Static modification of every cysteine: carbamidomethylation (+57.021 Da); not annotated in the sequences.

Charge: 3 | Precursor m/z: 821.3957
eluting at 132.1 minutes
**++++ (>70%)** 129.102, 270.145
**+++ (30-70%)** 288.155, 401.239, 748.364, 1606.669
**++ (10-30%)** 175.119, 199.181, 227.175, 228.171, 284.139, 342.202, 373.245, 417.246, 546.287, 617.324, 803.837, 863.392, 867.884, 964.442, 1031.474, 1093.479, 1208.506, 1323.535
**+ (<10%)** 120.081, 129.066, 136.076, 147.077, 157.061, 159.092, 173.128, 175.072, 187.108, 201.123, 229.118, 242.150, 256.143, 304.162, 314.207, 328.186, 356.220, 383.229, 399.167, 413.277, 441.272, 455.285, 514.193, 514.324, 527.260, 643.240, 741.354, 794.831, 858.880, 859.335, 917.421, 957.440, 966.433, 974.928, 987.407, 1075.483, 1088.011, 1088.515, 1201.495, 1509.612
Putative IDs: {"SSLLIDVKPWDDETDMAELER": 0.99}
Mods: none
Theoretical neutral mass: 2461.1683 Da
Error: -1.2 ppm
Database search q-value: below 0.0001
Source protein: Translation elongation factor EF1B beta/delta subunit guanine nucleotide exchange domain-containing protein (DPMN_124029, A0A9D4GVE3)
Protein positions: 183-203
Precursor neutral mass: 2461.165 Da
Residues whose order the peaks leave open: none
What each peak is: 175.119 y1, 304.162 y2, 417.246 y3, 546.287 y4, 617.324 y5, 748.364 y6, 863.392 y7, 964.442 y8, 1093.479 y9, 1208.506 y10, 1323.535 y11, 1509.612 y12, 1606.669 y13, 803.837 y13++, 867.884 y14++, 917.421 y15++, 974.928 y16++, 1031.474 y17++, 1088.011 y18++, 175.072 b2, 288.155 b3, 401.239 b4, 514.324 b5, 794.831 y13-H2O++, 858.880 y14-H2O++, 157.061 b2-H2O, 270.145 b3-H2O, 383.229 b4-H2O, 741.354 b13-NH3++, 147.077 a2, 373.245 a4, 173.128 internal-SL-CO, 199.181 internal-LL-CO, 201.123 internal-SL, 227.175 internal-LL, 228.171 internal-VK, 229.118 internal-ID, 256.143 internal-PW-CO, 284.139 internal-PW, 314.207 internal-SLL, 328.186 internal-IDV, 342.202 internal-LID, 399.167 internal-PWD, 441.272 internal-LIDV, 455.285 internal-LLID, 514.193 internal-PWDD, 527.260 internal-KPWD, 643.240 internal-PWDDE, 159.092 W immonium, 1088.515 y18++ iso1

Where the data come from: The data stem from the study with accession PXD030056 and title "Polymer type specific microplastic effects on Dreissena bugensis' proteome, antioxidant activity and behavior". The sample derives from Dreissena rostriformis bugensis. Sample details: material: digestive gland. Proteins were proteolysed with trypsin. Spectrometer: Q Exactive HF-X.